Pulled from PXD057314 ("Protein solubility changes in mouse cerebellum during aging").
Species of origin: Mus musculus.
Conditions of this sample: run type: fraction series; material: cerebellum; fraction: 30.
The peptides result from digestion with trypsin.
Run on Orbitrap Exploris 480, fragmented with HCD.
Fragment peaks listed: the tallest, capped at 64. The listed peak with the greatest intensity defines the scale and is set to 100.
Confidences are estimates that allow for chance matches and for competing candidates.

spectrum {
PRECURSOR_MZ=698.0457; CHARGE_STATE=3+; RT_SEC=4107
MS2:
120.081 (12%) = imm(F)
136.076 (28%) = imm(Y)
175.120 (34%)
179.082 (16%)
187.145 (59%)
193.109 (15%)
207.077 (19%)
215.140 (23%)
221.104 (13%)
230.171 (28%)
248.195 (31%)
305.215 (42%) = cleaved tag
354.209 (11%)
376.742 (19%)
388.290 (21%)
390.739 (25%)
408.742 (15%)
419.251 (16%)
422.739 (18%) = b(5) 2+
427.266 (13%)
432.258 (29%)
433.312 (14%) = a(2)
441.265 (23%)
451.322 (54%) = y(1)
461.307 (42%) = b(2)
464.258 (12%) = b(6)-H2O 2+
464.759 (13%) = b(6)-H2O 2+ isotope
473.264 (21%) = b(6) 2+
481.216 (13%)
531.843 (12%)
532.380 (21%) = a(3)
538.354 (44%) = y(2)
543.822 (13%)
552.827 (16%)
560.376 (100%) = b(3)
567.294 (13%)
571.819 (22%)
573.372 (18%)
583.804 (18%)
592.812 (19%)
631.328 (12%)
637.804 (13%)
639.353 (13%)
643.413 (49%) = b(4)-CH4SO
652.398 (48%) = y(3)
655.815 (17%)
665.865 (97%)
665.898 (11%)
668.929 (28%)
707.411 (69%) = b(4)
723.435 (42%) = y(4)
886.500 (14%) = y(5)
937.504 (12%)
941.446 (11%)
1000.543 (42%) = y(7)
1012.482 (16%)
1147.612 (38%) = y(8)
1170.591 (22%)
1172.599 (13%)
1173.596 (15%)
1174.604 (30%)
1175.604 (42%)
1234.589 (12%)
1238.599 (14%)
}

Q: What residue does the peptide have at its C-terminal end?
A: Lysine (K)

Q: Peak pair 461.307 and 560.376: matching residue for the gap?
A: The peaks are 99.069 apart, matching valine (V) with residue mass 99.068.

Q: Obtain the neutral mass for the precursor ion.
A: Computed: 2091.115 Da. Method: (m/z − 1.00728) × 3.

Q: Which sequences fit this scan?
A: [TMTpro]-GVVM[Oxidation]HTFGGYANSK[TMTpro] (confidence 99%)

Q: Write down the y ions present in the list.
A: y1, y2, y3, y4, y5, y7 and y8.

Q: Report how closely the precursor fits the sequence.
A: The calculated m/z equals 698.0429; accordingly, the error equals +4.0 ppm.

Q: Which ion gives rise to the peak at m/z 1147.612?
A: The signal at m/z 1147.612 corresponds to y(8), namely the last 8 residues (FGGYANSK), charge 1+.